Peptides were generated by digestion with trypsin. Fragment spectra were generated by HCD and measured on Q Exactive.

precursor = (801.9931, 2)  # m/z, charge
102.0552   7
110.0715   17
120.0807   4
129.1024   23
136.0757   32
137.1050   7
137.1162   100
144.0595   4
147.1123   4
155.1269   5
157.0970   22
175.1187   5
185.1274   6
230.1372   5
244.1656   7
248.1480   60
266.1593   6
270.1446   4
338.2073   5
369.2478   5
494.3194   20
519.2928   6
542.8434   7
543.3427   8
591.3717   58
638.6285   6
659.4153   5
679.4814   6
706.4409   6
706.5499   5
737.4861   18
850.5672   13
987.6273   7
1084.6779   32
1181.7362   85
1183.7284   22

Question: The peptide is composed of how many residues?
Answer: Its length is 15 residues.

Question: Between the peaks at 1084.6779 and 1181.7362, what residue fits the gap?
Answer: The gap is 97.0583, which matches proline (P), residue mass 97.0528.

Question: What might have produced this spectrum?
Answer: GVEK[Label:13C(6)15N(2)]PPHLAALILAR[Label:13C(6)15N(4)] (prob. 99%)

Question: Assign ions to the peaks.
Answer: {"y1": 185.1274, "y3": 369.2478, "y7": 737.4861, "y8": 850.5672, "y9": 987.6273, "y9²⁺": 494.3194, "y10": 1084.6779, "y10²⁺": 542.8434, "y11": 1181.7362, "y11²⁺": 591.3717, "y12²⁺": 659.4153, "b2": 157.0970, "b5": 519.2928, "a2": 129.1024, "internal EK[Label:13C(6)15N(2)]-H2O": 248.1480, "internal EK[Label:13C(6)15N(2)]": 266.1593, "imm(E)": 102.0552, "imm(H)": 110.0715, "y10²⁺ 13C": 543.3427}

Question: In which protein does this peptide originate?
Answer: N-acylneuraminate cytidylyltransferase (CMAS, Q8NFW8), residues 38 to 52.

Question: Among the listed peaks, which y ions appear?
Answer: y1, y3, y7, y8, y9, y10, y11 and y12.

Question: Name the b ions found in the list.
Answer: b2 and b5.

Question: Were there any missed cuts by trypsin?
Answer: None.